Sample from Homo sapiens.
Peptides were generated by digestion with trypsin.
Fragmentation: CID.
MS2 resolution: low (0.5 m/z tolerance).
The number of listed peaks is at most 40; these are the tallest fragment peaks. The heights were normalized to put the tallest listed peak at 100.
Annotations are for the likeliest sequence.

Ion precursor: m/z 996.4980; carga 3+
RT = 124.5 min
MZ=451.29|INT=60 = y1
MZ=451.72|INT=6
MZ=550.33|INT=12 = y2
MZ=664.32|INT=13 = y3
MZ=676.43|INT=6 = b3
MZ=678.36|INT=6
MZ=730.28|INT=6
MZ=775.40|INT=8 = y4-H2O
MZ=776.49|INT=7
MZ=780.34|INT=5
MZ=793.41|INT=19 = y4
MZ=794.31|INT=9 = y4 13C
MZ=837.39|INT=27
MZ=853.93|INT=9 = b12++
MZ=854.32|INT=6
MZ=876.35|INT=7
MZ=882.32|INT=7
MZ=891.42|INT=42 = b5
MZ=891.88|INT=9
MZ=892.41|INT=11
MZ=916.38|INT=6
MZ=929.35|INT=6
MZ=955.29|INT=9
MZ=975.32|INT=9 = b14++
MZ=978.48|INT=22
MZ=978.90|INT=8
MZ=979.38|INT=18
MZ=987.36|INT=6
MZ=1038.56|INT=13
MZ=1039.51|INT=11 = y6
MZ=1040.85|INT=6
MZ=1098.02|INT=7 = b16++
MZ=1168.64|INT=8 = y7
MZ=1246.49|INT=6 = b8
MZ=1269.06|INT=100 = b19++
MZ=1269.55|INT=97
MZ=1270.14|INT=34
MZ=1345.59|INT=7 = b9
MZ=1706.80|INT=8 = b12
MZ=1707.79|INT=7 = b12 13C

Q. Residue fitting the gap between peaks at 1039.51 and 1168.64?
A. gap=129.13; residue=glutamate (E); residue mass=129.04

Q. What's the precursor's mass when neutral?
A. Computed: 2986.472 Da. Method: (m/z − 1.00728) × 3.

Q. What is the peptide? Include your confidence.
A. (+304.21)-QQDSQPEEVM(+15.99)DVLEM(+15.99)VENVK(+304.21)
Conf.: very high, 99%
Other contenders: none